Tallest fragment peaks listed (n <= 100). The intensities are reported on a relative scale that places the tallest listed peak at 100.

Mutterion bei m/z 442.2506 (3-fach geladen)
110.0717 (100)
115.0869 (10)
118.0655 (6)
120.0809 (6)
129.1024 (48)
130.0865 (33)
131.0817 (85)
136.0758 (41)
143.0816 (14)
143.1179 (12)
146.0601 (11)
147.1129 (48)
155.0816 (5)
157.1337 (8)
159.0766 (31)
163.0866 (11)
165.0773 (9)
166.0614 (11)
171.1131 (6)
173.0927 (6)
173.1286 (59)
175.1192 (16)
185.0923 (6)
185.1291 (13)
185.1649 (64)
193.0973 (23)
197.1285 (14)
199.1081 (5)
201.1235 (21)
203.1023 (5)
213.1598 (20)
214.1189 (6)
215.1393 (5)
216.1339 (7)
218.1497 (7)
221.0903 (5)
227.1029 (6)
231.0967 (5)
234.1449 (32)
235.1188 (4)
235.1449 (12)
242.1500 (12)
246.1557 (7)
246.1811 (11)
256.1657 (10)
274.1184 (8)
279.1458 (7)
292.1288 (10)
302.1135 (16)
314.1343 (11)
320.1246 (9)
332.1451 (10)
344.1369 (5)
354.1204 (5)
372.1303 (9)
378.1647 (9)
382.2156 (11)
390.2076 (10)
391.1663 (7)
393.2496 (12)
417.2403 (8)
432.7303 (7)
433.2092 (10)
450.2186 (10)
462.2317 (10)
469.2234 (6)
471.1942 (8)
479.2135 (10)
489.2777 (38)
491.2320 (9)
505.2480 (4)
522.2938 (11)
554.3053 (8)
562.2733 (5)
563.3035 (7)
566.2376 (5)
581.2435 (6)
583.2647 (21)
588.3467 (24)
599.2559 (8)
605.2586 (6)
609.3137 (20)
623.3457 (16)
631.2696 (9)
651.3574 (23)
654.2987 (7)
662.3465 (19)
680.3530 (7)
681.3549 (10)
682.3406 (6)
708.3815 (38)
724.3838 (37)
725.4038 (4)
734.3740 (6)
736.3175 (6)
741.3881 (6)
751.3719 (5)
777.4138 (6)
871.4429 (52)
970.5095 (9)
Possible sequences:
1. VLAAVYGPHQAAK: 99%
Chemical formula: C61H97N17O16; Monoisotopic mass: 1323.7299 Da; Precursor error: +0.0 ppm; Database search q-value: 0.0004; From protein: Putative exosome complex component RRP41 (LOC118279205, A0A2H1VYM7)
Peak annotations: [(110.0717, "imm H"), (129.1024, "y(1)-H2O"), (130.0865, "y(1)-NH3"), (136.0758, "imm Y"), (147.1129, "y(1)"), (185.1649, "a(2)"), (201.1235, "y(2)-NH3"), (213.1598, "b(2)"), (218.1497, "y(2)"), (242.1500, "AAV internal"), (256.1657, "LAA internal"), (505.2480, "PHQAA internal"), (554.3053, "y(5)"), (651.3574, "y(6)"), (708.3815, "y(7)"), (871.4429, "y(8)"), (970.5095, "y(9)")]

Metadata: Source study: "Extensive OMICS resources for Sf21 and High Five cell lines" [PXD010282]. The study covers Spodoptera frugiperda and Trichoplusia ni. Protease used: trypsin. Charge deconvolution was applied to those fragments whose charge was readable.